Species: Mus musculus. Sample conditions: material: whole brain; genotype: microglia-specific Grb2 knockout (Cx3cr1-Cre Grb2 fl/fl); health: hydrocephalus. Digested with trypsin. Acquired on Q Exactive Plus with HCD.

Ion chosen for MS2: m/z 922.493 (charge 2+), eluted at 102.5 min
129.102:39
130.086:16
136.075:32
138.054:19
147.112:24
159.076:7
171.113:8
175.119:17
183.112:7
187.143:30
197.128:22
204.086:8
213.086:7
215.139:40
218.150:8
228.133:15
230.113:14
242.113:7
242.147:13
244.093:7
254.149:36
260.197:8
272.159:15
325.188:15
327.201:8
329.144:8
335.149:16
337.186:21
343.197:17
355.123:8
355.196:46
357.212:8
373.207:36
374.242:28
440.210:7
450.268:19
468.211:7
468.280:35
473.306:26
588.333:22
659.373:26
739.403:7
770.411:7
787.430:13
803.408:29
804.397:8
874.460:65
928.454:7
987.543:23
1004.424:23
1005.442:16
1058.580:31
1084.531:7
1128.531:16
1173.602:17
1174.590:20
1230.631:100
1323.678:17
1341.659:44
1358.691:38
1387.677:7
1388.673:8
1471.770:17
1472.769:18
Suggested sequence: GTLTLQGDALSQADVNLK (99%)
PTMs: none | Matched intensity: 71% | Bonds covered: 16 of 17 | Protein: Protein rogdi homolog (Rogdi, Q3TDK6) | Position in protein: 73-90 | Organism: Mus musculus | Precursor neutral mass: 1842.971 Da | Stretches of unproven order: G1-T2
Labelled peaks: 129.102 y1-H2O, 130.086 y1-NH3, 147.112 y1, 159.076 b2, 187.143 internal-TL-CO, 197.128 internal-TL-H2O, 215.139 internal-TL, 228.133 internal-NL, 242.147 internal-LQ, 244.093 internal-GDA, 254.149 b3-H2O, 260.197 y2, 272.159 b3, 325.188 internal-TLQ-H2O, 327.201 internal-VNL, 329.144 internal-DVN, 343.197 internal-TLQ, 355.196 b4-H2O, 357.212 y3-NH3, 373.207 b4, 374.242 y3, 468.280 b5-H2O, 473.306 y4, 588.333 y5, 659.373 y6, 787.430 y7, 874.460 y8, 987.543 y9, 1058.580 y10, 1173.602 y11, 1230.631 y12, 1341.659 y13-NH3, 1358.691 y13, 1471.770 y14, 1472.769 y14 13C